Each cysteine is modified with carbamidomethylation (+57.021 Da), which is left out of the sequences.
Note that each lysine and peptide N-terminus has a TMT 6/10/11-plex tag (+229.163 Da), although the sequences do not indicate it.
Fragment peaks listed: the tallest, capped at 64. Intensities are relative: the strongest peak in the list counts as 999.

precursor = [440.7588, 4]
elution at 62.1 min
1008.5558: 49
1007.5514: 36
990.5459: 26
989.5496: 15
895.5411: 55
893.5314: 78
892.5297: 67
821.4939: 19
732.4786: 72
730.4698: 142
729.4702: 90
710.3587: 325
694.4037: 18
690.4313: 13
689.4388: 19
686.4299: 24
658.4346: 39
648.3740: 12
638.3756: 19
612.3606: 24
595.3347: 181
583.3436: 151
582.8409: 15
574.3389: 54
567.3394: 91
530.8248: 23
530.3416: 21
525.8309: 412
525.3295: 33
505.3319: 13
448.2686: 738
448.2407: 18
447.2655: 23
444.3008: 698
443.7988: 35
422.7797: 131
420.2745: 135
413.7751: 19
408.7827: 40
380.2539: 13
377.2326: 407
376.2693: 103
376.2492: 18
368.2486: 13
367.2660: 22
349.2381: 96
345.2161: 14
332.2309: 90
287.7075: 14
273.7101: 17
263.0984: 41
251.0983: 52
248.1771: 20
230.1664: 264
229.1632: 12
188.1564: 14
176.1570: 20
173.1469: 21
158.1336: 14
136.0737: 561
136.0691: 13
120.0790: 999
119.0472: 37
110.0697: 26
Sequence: FAFDYAT[Dehydrated]KK
Estimated probability: 0.90
Lower-ranked matches: none
Explained intensity: 77%; Protein's organism: Mus musculus; Measured neutral mass: 1759.006 Da
Assigned peaks: 120.0790 is immonium F, 136.0737 is immonium Y, 230.1664 is tag ion, 263.0984 is internal-FD, 349.2381 is a1, 367.2660 is y2^2, 376.2693 is y1, 377.2326 is b1, 408.7827 is y3^2, 420.2745 is a2, 444.3008 is y4^2, 448.2686 is b2, 525.8309 is y5^2, 567.3394 is a3, 574.3389 is y6-H2O^2, 583.3436 is y6^2, 595.3347 is b3, 710.3587 is b4

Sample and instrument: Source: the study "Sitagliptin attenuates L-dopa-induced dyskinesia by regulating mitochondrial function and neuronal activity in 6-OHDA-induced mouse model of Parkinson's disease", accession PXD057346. The material is from Mus musculus. For digestion, trypsin was used. Which instrument and fragmentation? Orbitrap Exploris 240 and HCD.